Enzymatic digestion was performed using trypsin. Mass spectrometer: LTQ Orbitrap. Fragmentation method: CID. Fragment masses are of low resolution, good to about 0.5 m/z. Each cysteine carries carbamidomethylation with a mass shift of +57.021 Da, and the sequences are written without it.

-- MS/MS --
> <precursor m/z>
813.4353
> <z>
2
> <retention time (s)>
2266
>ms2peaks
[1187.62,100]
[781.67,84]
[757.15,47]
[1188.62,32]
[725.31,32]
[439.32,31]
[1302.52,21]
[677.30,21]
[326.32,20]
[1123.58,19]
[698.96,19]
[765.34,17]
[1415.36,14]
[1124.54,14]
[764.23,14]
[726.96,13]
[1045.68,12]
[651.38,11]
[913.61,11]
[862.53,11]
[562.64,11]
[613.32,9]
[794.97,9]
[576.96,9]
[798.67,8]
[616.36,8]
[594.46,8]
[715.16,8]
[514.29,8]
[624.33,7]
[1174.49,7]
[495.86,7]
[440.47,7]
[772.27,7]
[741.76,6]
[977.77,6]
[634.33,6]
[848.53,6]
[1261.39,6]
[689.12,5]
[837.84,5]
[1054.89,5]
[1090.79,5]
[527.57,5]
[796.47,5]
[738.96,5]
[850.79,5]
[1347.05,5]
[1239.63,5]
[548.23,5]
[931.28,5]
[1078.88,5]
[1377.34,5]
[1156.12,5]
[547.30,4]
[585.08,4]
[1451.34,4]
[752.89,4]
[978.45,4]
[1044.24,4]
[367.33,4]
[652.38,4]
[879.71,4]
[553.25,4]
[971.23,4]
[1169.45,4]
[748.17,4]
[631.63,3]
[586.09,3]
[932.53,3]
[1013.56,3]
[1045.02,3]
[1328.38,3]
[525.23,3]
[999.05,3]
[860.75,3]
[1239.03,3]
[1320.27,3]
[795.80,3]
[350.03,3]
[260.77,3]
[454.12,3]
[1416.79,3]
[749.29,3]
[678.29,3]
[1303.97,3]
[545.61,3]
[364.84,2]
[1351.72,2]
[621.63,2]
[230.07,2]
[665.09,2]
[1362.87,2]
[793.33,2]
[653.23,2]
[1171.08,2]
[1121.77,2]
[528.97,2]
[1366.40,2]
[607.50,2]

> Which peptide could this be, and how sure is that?
IPLDPLDNAELM(ox)LR (confident, 99%)

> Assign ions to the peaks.
b4: 439.32
b4 isotope: 440.47
y4: 548.23
y5: 677.30
y5 isotope: 678.29
y13^2+: 757.15
b7: 764.23
y7: 862.53
b9-NH3: 932.53
y10-H2O: 1169.45
b11-NH3: 1174.49
y10: 1187.62
y10 isotope: 1188.62
y11: 1302.52
y12: 1415.36

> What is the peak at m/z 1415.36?
Identity of m/z 1415.36: y12 - the last 12 residues (LDPLDNAELMLR), charge 1+.

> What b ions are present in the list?
b4 and b7.

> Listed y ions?
y4, y5, y7, y10, y11, y12 and y13.

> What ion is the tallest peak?
That peak, m/z 1187.62, is y10: the last 10 residues (PLDNAELMLR), charge 1+.